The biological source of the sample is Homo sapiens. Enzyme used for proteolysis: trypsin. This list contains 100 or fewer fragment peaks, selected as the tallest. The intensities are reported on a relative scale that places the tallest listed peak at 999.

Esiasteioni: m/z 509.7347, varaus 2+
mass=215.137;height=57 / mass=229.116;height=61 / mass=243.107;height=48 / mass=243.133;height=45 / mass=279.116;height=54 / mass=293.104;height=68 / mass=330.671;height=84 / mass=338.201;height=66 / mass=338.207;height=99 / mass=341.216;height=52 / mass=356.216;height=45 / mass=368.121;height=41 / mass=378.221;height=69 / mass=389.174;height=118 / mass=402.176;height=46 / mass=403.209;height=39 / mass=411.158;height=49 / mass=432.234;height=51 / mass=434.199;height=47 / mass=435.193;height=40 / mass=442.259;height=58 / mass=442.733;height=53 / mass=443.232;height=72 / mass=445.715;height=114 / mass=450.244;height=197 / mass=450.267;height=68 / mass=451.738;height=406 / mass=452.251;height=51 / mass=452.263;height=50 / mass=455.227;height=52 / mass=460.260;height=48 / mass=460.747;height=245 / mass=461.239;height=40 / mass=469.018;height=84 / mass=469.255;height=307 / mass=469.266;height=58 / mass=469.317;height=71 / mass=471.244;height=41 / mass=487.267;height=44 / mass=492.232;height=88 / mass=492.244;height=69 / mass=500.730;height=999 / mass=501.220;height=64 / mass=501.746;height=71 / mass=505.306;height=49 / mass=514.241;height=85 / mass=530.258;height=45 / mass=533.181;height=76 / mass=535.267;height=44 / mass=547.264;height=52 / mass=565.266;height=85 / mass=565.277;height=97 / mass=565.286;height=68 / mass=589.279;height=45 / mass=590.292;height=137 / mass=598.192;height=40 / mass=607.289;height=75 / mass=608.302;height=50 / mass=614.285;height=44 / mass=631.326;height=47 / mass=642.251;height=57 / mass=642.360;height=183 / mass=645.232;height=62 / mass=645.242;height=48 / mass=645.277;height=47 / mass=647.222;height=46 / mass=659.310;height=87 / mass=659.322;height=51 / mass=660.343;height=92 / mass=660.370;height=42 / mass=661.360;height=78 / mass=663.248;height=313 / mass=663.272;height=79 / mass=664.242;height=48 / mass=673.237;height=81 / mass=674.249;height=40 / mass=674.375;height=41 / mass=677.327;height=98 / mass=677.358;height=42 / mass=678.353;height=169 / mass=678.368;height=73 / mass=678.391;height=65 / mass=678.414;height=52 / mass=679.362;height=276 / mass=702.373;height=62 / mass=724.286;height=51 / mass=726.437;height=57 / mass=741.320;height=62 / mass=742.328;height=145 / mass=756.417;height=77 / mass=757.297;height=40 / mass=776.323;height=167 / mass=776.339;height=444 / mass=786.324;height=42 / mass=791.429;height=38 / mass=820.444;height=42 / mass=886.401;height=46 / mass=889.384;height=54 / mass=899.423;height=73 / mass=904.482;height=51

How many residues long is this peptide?
8 residues.

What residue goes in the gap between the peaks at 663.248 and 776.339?
The interval measures 113.091 and matches leucine or isoleucine (L/I), residue mass 113.084.

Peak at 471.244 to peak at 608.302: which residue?
Peak-to-peak difference 137.058; matches histidine (H), residue mass 137.059.

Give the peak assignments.
y3 (411.158), y5 (663.248), y6 (776.339), b2 (243.133), b3 (356.216), b4 (471.244), b5 (608.302), y4-H3PO4 (450.244), y5-H3PO4 (565.277), y5-H2O (645.242), y6-H3PO4 (678.353), y7-H3PO4 (791.429), b3-H2O (338.207), b5-H2O (590.292), b6-H3PO4 (677.327), b6-H2O (757.297), a2 (215.137), precursor-H3PO4^2 (460.747), precursor-H2O^2 (500.730), precursor-NH3^2 (501.220)

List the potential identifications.
ELIDHS(ph)PK, probability 0.99

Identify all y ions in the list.
y3, y5 and y6.